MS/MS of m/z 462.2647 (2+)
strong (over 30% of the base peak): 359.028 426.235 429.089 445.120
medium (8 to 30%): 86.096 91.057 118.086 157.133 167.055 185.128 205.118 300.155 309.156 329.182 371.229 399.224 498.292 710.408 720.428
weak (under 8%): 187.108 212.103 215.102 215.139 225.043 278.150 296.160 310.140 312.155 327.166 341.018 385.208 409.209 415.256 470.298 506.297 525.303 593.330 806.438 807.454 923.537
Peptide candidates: {"AIDVVPPNV": "99%"}
Modified residues: none
Theoretical neutral mass: 922.5124 Da
Matched intensity: 50%
Bond coverage: 6 of 8
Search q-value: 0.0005
Protein's organism: Homo sapiens
Order not fixed by the main ion series: A1-I2, P7-N8
Ions assigned: 86.096 is imm L/I, 118.086 is y1, 157.133 is a2, 185.128 is b2, 212.103 is int PN, 215.102 is y2-NH3, 300.155 is b3, 309.156 is int PPN, 312.155 is y3-NH3, 329.182 is y3, 371.229 is a4, 399.224 is b4, 409.209 is y4-NH3, 426.235 is y4, 470.298 is a5, 498.292 is b5, 525.303 is y5, 806.438 is b8

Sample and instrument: Sample source (organism): Homo sapiens. Sample details: run type: fraction series; strain: SK-N-MC expressing HLA-A*02:01; material: cells; health: Ewing sarcoma; treatment: untreated; extract: HLA class I peptides (bb7.2 immunoprecipitation); fraction: 9. A protease was not used on the sample before the peptides were measured. These spectra were measured on Orbitrap Fusion.